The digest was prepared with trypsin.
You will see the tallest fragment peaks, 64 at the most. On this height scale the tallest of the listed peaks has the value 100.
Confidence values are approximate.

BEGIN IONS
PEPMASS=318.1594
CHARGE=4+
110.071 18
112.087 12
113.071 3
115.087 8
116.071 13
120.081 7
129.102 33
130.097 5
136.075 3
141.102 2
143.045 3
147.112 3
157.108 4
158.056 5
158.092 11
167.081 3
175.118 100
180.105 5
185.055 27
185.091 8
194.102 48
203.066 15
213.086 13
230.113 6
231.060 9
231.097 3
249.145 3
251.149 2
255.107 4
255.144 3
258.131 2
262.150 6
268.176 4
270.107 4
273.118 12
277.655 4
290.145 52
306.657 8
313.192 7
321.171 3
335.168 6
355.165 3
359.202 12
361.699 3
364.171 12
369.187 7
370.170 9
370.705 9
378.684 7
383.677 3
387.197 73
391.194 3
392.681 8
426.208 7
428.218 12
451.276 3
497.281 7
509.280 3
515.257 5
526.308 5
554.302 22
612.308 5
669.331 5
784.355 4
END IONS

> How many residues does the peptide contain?
11 residues in total.

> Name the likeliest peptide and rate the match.
DDKRPDGVPDR
How sure: 99%

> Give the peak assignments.
175.12 -> y1 | 290.15 -> y2 | 387.20 -> y3 | 194.10 -> y3^2 | 231.06 -> b2 | 515.26 -> b4 | 258.13 -> b4^2 | 612.31 -> b5 | 306.66 -> b5^2 | 364.17 -> b6^2 | 784.36 -> b7 | 392.68 -> b7^2 | 157.11 -> y1-18 | 158.09 -> y1-17 | 273.12 -> y2-17 | 369.19 -> y3-18 | 370.17 -> y3-17 | 355.17 -> b6-18^2 | 383.68 -> b7-18^2 | 203.07 -> a2 | 185.09 -> int(PD-28) | 213.09 -> int(PD) | 270.11 -> int(PDG) | 426.21 -> int(RPDG) | 497.28 -> int(DKRP) | 112.09 -> Imm-R-17

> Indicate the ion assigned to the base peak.
m/z 175.118 corresponds to y1, i.e. the last residue (R), charge 1+.